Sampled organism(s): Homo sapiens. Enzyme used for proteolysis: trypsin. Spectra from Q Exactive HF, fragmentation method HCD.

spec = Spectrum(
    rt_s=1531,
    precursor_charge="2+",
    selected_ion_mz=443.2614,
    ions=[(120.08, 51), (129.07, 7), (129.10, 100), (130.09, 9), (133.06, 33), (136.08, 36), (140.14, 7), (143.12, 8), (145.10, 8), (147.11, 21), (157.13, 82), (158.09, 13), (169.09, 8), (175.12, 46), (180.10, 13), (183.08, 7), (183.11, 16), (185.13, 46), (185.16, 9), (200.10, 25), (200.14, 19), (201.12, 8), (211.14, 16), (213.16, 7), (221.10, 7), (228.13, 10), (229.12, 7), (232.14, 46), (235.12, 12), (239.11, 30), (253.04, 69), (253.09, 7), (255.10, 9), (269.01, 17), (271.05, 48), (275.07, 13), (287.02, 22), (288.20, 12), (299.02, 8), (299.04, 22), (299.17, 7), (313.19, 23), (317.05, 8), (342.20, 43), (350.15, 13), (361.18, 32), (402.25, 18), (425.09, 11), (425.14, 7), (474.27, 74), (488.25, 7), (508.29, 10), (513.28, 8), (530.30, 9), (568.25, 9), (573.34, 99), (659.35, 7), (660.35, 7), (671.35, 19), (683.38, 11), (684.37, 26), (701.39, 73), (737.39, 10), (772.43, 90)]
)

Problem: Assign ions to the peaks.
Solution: a2 157.13 | y1-NH3 158.09 | y1 175.12 | b2 185.13 | VL-CO internal 185.16 | AQ internal 200.10 | QV-CO internal 200.14 | VL internal 213.16 | QV internal 228.13 | y2 232.14 | AQV internal 299.17 | b3 313.19 | y6-H2O 2+ 342.20 | y3 361.18 | y4 474.27 | y5 573.34 | y6-H2O 683.38 | y6-NH3 684.37 | y6 701.39 | y7 772.43

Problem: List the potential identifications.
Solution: IAQVLEGR
Confidence: near certain